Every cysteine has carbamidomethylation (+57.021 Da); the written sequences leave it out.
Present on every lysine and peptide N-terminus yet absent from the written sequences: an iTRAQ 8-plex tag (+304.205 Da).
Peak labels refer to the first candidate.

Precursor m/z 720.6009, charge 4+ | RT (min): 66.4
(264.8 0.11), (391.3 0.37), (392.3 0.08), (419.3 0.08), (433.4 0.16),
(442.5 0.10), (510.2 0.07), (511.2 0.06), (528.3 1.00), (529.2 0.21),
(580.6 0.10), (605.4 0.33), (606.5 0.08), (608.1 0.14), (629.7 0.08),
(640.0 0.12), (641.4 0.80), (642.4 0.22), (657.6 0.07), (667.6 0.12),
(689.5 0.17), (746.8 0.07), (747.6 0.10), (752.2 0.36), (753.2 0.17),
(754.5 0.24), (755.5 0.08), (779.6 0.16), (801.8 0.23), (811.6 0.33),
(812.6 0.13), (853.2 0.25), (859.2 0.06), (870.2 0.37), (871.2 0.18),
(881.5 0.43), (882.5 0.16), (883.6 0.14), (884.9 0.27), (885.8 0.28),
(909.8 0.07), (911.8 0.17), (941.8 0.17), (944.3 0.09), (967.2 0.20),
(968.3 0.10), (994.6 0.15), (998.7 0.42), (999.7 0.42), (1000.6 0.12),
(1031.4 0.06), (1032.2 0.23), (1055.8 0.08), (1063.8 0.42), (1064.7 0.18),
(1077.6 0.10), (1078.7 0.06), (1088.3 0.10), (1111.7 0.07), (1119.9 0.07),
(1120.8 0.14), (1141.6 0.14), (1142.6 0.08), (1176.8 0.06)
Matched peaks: 264.8 -> y4++, 391.3 -> y3, 392.3 -> y3 iso1, 419.3 -> b1, 442.5 -> y7++, 510.2 -> y4-H2O, 528.3 -> y4, 529.2 -> y4 iso1, 580.6 -> y14+++, 605.4 -> b3, 606.5 -> b3 iso1, 640.0 -> b8++, 641.4 -> y5, 642.4 -> y5 iso1, 689.5 -> b9++, 746.8 -> b10++, 752.2 -> y12++, 754.5 -> y6, 755.5 -> y6 iso1, 811.6 -> b11++, 870.2 -> y14++, 881.5 -> b5, 882.5 -> b5 iso1, 883.6 -> y7, 884.9 -> b12++, 941.8 -> b13++, 994.6 -> b6, 998.7 -> y8, 1063.8 -> b15++, 1111.7 -> y9, 1141.6 -> b7, 1142.6 -> b7 iso1, 1176.8 -> b17++
Candidates, best first: {"NGEFELM[+15.9949]HVDEFIDELLHSER": "secure, 99%"}
Modifications: oxidation on M7
Formula: C119[13C]7H191N32[15N]O42S
Error: -0.2 ppm
Share of listed intensity explained: 64%
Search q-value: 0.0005
Protein: Pre-mRNA-splicing factor 38B (Prpf38a, D3ZGL5)
Location: 136-156
Precursor neutral mass: 2878.374 Da
Residues the ladder does not order: G2-E3, F4-E5, S19-R21

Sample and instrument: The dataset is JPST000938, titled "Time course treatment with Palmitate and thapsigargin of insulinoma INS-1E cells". Organism: Rattus rattus. Sample conditions: material: INS-1E insulinoma cells; strain: INS-1E. Enzyme: trypsin. Acquisition details: instrument LTQ Orbitrap Velos, fragmentation CID. The fragment scans are low resolution (about ±0.5 m/z).